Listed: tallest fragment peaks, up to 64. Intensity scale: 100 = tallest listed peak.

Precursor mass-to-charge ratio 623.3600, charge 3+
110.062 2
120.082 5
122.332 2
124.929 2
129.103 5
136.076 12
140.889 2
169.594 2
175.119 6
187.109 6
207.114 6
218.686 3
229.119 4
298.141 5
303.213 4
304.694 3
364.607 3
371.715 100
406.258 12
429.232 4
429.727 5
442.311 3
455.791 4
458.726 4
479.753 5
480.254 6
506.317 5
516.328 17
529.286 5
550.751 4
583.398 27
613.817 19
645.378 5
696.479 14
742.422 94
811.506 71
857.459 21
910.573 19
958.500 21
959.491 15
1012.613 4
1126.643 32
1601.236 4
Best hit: LRTVLLDVTDPENVKR
Conf.: confident
Molecular formula: C81H142N24O26; Theoretical neutral mass: 1867.0527 Da; Share of listed intensity explained: 81%; Backbone bonds with an ion: 10 of 15; Source protein: Dehydrogenase/reductase SDR family member 9 (DHRS9, Q9BPW9); Residues: 77-92; Protein's organism: Homo sapiens
Peak assignments: 175.119 y1, 229.119 int LD, 303.213 y2, 371.715 y6²⁺, 406.258 b7²⁺, 429.232 y7²⁺, 455.791 b8²⁺, 479.753 y8²⁺, 480.254 y8²⁺ iso1, 506.317 b9²⁺, 516.328 y4, 529.286 y9²⁺, 583.398 b5, 645.378 y5, 696.479 b6, 742.422 y6, 811.506 b7, 857.459 y7, 910.573 b8, 958.500 y8, 1126.643 b10

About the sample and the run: Sample origin: Homo sapiens. The digestion used trypsin. Fragmentation type: HCD.